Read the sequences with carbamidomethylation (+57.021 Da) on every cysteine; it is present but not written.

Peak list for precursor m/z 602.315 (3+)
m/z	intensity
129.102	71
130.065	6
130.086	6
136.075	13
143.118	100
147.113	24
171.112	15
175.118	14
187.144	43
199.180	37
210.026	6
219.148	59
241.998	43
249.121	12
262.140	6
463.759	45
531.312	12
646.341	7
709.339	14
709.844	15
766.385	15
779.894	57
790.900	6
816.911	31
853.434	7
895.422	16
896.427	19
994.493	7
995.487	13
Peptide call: VFGATDGHKFVN[Deamidated]GVLDK (0.90)
Calculated mass: 1803.9155 Da | Intensity explained: 37% | Bond coverage: 6 of 16 | Source protein: Transcription antitermination protein NusB (nusB, Q88QH5) | Location: 135-151 | Measured neutral mass: 1803.923 Da | Stretches of unproven order: G3-V11, G13-L15
Annotation: y1 147.113, y2 262.140, y5 531.312, y6 646.341, y15 2+ 779.894, y16 2+ 853.434, y1-H2O 129.102, y1-NH3 130.086, b9-NH3 896.427, a2 219.148

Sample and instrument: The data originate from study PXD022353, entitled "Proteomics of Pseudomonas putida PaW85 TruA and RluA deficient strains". The material is from Pseudomonas putida KT2440. The sample: strain: PaW85 (KT2440 isogenic); material: whole cells; genotype: truA deletion; medium: M9 glucose + casamino acids; time: mid-log phase. The peptides come from proteins digested with trypsin. Instrument used: LTQ Orbitrap XL.